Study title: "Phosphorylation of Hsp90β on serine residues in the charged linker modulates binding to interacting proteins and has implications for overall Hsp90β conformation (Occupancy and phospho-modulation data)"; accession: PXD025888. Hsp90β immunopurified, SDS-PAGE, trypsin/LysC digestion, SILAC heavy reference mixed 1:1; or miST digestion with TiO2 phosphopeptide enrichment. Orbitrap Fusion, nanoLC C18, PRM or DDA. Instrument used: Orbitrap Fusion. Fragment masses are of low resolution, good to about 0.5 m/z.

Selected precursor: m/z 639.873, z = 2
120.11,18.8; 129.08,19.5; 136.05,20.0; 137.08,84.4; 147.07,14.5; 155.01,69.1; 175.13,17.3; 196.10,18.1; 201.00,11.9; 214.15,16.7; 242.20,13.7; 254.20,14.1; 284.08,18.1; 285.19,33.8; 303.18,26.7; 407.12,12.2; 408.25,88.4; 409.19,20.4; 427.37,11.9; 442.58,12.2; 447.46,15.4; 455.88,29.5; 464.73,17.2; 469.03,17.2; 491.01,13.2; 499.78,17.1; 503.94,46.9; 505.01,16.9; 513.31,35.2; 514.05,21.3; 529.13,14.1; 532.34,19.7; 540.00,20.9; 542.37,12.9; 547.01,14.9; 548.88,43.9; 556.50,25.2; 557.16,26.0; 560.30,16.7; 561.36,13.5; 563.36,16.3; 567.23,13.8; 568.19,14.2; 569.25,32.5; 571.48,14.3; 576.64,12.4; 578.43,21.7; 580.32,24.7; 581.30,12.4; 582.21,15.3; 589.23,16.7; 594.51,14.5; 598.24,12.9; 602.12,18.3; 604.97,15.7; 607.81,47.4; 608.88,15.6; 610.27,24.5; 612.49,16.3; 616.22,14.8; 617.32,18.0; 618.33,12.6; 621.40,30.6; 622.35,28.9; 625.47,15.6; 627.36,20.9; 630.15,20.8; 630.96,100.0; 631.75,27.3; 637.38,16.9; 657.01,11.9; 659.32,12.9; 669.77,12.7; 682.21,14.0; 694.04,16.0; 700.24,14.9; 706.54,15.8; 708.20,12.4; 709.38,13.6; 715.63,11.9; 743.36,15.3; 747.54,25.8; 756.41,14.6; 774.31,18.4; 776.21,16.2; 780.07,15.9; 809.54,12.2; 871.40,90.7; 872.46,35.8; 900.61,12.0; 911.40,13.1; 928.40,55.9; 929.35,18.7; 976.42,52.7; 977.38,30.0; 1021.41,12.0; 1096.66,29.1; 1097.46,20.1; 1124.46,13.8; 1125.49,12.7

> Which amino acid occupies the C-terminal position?
Lysine [K].

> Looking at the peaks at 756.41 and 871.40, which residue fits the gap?
The two peaks differ by 114.99; this matches aspartate (D), residue mass 115.03.

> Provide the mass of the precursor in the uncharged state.
Taking the proton mass 1.00728 off the m/z and then multiplying by 2 gives 1277.731 Da.

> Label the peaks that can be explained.
y1-H2O 137.08, y1 155.01, y2 254.20, b2-H2O 285.19, b2 303.18, y4 408.25, y4 13C 409.19, b4 513.31, prec-H2O^2 630.96, y6 637.38, b6 756.41, b7 871.40, b7 13C 872.46, b8-NH3 911.40, b8 928.40, b8 13C 929.35, y9 976.42, y9 13C 977.38, b10 1124.46

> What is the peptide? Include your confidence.
1. K(+8.01)R(+10.01)PLENDGPVK(+8.01) - 99%

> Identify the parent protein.
DNA mismatch repair protein Msh3 (MSH3, P20585), residues 88 to 98.